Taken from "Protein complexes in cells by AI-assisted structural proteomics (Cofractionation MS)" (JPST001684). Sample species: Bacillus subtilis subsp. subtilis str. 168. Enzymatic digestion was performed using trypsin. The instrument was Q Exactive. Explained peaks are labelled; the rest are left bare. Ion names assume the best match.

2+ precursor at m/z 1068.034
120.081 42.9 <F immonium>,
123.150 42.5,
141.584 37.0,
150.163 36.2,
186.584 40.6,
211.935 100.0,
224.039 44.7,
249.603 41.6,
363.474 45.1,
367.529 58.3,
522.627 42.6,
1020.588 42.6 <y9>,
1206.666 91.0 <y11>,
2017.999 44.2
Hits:
1. QAGEDNNSISVVFTLDNAIK, probability 60%